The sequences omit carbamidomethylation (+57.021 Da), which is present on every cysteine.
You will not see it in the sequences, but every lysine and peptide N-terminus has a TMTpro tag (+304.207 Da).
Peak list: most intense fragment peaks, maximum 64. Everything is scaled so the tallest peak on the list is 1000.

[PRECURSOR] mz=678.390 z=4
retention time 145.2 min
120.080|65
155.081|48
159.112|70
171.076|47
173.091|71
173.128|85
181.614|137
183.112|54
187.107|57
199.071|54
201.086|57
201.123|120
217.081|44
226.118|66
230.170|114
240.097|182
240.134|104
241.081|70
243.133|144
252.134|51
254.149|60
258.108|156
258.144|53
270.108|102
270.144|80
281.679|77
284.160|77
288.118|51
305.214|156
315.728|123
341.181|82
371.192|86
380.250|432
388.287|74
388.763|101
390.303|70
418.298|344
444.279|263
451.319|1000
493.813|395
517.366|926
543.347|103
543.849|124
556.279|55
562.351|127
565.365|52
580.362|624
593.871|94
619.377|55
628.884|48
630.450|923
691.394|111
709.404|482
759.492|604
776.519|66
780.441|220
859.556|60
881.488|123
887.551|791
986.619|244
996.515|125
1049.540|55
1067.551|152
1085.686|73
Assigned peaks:
451.319	y1+
580.362	y2+
709.404	y3+
780.441	y4+
881.488	y5+
996.515	y6+
1067.551	y7+
418.298	b1+
517.366	b2+
630.450	b3+
759.492	b4+
887.551	b5+
986.619	b6+
1085.686	b7+
562.351	y2-H2O+
281.679	y2-H2O++
691.394	y3-H2O+
1049.540	y7-H2O+
390.303	a1+
859.556	a5+
155.081	int(TA-H2O)
159.112	int(SV-CO)
173.091	int(TA)
173.128	int(VT-CO)
183.112	int(VT-H2O)
187.107	int(SV)
199.071	int(DT-H2O)
201.086	int(AE)
201.123	int(VT)
217.081	int(DT)
240.097	int(EQ-H2O)
240.134	int(ASV-H2O)
243.133	int(LE)
258.108	int(EQ)
258.144	int(ASV)
270.108	int(ADT-H2O)
288.118	int(ADT)
371.192	int(LEQ)
305.214	whole tag
Leading candidate: LVLEQVVTSIASVADTAEEK
Match probability: 0.99
Not ruled out: none
PTMs: only the fixed ones
Molecular formula: C107[13C]14H206N24[15N]4O40
Theoretical neutral mass: 2709.5297 Da
Intensity explained: 76%
Bonds covered: 14 of 19
Source protein: Importin-5 (IPO5, O00410)
Residues: 507-526
Taxon: Homo sapiens
Stretches of unproven order: T8-V13

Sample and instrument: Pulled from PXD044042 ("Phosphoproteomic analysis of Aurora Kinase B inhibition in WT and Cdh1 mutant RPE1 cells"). Organism: Homo sapiens. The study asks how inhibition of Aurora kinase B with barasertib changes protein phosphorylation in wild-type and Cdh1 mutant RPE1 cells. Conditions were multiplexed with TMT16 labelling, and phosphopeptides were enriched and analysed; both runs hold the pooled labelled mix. Sample details: strain: RPE1; material: cells; tmt mix: wild type and Cdh1 mutant, barasertib and untreated. Enzyme: trypsin. The measurements used Orbitrap Eclipse as the mass spectrometer and HCD for fragmentation.